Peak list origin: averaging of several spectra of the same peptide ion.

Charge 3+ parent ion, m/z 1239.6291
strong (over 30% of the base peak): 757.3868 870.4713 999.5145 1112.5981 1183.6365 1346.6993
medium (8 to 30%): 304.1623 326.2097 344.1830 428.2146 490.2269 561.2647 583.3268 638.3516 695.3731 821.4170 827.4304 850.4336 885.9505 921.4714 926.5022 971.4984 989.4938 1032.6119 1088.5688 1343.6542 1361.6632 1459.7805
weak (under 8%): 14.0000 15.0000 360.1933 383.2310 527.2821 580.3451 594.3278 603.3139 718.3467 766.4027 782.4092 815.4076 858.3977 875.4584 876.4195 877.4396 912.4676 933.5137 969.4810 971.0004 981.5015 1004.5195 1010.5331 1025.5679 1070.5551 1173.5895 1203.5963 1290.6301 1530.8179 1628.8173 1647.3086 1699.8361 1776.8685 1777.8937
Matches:
1. GVAFDLDGTLVDSAPGLAAAVDMALYALELPVAGEER, 99%
Chemical formula: C165H262N40O55S
Matched intensity: 64%
Cleavages seen: 22 of 36
Source protein: Phosphoglycolate phosphatase (gph, P32662)
Order not shown by the fragments: G1-D5, G8-T9, P15-L17, A19-V21, D22-M23, P31-V32, A33-E35, E36-R37
Fragment annotation:
- 304.1623: y2
- 561.2647: y5
- 757.3868: y7
- 870.4713: y8
- 999.5145: y9
- 1112.5981: y10
- 1183.6365: y11
- 1346.6993: y12
- 1459.7805: y13
- 1530.8179: y14
- 1776.8685: y16
- 490.2269: b5
- 603.3139: b6
- 718.3467: b7
- 876.4195: b9
- 989.4938: b10
- 1088.5688: b11
- 1203.5963: b12
- 1290.6301: b13
- 1361.6632: b14
- 1628.8173: b17
- 1699.8361: b18
- 981.5015: y9-H2O
- 858.3977: b9-H2O
- 971.4984: b10-H2O
- 1070.5551: b11-H2O
- 1343.6542: b14-H2O
- 1777.8937: y16 isotope

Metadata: The analysed material came from Escherichia coli. Ion dissociation was performed by HCD.